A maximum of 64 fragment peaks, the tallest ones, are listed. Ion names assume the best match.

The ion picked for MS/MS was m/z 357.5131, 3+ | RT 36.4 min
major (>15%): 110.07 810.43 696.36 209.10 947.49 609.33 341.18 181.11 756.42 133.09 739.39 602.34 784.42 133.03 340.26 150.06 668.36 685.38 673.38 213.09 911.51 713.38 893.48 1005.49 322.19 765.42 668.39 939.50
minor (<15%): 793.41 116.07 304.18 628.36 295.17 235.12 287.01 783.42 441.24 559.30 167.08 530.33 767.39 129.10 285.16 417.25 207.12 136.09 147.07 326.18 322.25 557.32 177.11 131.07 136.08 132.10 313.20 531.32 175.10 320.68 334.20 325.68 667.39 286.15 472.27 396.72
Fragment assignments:
150.06  y1 +M
209.10  b2 +HA
322.19  b3 +I
609.33  b5 +MR
696.36  b6 +S
793.41  b7 +P
304.18  b3-H2O
181.11  a2
765.42  a7
472.27  int AIMR
110.07  imm(H)
Proposed peptide: HAIMRSPQM
Confidence in the match: 99%
Other possibilities: nothing close
Chemical formula: C44H75N15O12S2
Calculated monoisotopic mass: 1069.5161 Da
Precursor error: +1.3 ppm
From protein: Catenin beta-1 (CTNNB1, P35222)
Location: 186-194

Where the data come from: Taxonomy: Homo sapiens. Experimental condition: material: primary tumor tissue (large intestine); clinical group: colorectal adenocarcinoma; extract: HLA class I peptides (W6/32 immunoprecipitation). Peptides analyzed as is, no protease digest. Data were collected on Orbitrap Ascend.